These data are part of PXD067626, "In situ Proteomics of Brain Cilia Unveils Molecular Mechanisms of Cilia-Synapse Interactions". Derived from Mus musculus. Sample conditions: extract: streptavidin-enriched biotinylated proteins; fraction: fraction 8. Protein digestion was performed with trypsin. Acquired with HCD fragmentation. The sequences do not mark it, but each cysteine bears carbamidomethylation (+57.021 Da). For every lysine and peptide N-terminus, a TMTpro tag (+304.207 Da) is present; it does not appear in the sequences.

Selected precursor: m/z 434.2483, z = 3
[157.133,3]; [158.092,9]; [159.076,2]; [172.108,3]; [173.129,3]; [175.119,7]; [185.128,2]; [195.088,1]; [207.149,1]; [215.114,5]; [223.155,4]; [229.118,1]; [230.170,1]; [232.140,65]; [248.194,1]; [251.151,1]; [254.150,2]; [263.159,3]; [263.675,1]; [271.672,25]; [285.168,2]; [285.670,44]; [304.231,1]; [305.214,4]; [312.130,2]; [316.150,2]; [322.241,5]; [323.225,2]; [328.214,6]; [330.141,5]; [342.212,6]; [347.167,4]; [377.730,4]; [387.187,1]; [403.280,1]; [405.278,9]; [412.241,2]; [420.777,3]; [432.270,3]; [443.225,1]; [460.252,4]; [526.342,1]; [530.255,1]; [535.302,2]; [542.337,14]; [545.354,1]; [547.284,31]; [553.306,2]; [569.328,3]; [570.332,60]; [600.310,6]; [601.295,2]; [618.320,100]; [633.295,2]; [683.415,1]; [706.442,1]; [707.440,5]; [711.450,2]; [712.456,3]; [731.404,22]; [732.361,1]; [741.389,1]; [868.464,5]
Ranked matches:
  QHIASIDGR (0.99)
PTMs: only the fixed ones; Error: +0.8 ppm; Intensity explained: 83%; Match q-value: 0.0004; Protein match: Mitochondrial carrier homolog 2 (Mtch2, Q791V5); Residues: 59-67; Termini: one end was not made by the enzyme; Order not shown by the fragments: none
Labelled peaks: 175.119 y1, 232.140 y2, 347.167 y3, 460.252 y4, 547.284 y5, 618.320 y6, 731.404 y7, 868.464 y8, 570.332 b2, 285.670 b2^2+, 683.415 b3, 342.212 b3^2+, 377.730 b4^2+, 535.302 b7^2+, 158.092 y1-17, 215.114 y2-17, 330.141 y3-17, 443.225 y4-17, 530.255 y5-17, 600.310 y6-18, 601.295 y6-17, 553.306 b2-17, 412.241 b5-18^2+, 405.278 a1, 542.337 a2, 157.133 int. IA-28, 159.076 int. AS, 185.128 int. IA, 223.155 int. HI-28, 229.118 int. ID, 251.151 int. HI, 316.150 int. SID, 387.187 int. ASID, 305.214 tag ion